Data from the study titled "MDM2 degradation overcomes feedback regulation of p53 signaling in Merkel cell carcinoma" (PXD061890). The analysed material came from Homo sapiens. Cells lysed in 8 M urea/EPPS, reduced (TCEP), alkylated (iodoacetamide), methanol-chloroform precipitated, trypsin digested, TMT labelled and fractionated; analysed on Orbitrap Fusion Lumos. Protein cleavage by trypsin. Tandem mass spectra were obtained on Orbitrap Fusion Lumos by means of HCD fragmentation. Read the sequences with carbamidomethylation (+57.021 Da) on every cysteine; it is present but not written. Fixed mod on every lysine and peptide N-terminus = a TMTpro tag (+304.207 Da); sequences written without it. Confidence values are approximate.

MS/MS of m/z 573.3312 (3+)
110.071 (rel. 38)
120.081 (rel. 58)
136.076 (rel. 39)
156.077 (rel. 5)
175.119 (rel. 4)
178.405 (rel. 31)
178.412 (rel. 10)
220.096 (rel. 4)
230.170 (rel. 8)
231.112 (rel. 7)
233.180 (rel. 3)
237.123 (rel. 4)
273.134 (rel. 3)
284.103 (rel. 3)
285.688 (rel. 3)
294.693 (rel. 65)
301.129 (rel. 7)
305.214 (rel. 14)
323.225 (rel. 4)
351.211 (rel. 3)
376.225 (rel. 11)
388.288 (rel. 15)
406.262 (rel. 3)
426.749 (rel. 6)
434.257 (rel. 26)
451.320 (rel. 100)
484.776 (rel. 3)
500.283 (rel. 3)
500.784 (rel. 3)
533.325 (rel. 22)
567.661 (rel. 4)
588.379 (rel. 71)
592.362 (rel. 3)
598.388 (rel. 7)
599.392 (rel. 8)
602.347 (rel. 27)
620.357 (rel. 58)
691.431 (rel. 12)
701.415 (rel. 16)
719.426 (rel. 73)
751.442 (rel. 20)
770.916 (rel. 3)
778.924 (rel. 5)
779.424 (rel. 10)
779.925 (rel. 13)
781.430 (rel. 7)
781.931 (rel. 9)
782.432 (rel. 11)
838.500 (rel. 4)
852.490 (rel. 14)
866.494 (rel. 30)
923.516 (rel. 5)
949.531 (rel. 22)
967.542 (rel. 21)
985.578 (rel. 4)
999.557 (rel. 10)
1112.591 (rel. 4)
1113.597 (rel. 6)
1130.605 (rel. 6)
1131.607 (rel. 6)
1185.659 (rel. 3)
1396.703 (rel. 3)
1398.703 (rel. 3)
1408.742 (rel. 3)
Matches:
  EVSVFTYHK (0.99)
Modified residues: only the fixed ones; Molecular formula: C68[13C]14H126N14[15N]4O21; Theoretical neutral mass: 1716.9696 Da; Matched intensity: 79%; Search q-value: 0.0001; Taxon: Homo sapiens; Measured neutral mass: 1716.972 Da; Order taken from the database: none
Ions assigned: 451.320 is y1; 588.379 is y2; 294.693 is y2++; 751.442 is y3; 376.225 is y3++; 852.490 is y4; 426.749 is y4++; 999.557 is y5; 500.283 is y5++; 1185.659 is y7; 434.257 is b1; 533.325 is b2; 620.357 is b3; 719.426 is b4; 866.494 is b5; 967.542 is b6; 1130.605 is b7; 602.347 is b3-H2O; 701.415 is b4-H2O; 949.531 is b6-H2O; 1112.591 is b7-H2O; 406.262 is a1; 592.362 is a3; 691.431 is a4; 838.500 is a5; 273.134 is internal-YH-CO; 301.129 is internal-YH; 110.071 is imm(H); 120.081 is imm(F); 136.076 is imm(Y); 305.214 is tag ion; 500.784 is y5++ 13C; 1131.607 is b7 13C